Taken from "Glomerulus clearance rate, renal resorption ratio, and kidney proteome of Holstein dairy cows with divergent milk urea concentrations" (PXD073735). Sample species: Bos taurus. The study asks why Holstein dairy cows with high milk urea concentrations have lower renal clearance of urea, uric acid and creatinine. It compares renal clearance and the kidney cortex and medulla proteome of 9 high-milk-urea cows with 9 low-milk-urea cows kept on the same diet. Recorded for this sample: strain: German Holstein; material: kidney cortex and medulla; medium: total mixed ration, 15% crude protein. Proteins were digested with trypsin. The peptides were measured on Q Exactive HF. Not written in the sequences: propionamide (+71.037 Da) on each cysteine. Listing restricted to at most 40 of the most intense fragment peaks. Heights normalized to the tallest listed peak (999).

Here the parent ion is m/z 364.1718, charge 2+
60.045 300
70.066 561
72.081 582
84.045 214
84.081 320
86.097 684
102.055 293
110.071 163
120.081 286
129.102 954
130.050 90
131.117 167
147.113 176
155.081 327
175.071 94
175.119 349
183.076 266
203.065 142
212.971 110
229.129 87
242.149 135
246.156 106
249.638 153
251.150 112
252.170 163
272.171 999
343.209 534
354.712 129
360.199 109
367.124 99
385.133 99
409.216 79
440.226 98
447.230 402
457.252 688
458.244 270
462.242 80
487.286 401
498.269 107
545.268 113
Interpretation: [-17.0265]-QASDAPR
Est. probability: 0.98
Modified residues: cyclisation to pyroglutamate on the N-terminus
Calculated monoisotopic mass: 726.3297 Da
Error: -0.9 ppm
Explained intensity: 36%
Backbone bonds with an ion: 4 of 6
Protein: Guanidino acid hydrolase, mitochondrial (AGMAT, A0A3Q1N858)
Species: Bos taurus
Residues whose order the peaks leave open: Q1-A2, S3-D4
Ions assigned: 272.171 [y2+], 70.066 [imm(P)], 343.209 [y3+], 175.119 [y1+], 155.081 [a2+], 60.045 [imm(S)], 183.076 [b2+], 84.045 [a1+], 545.268 [y5+], 367.124 [b4-H2O+], 385.133 [b4+], 440.226 [y4-H2O+]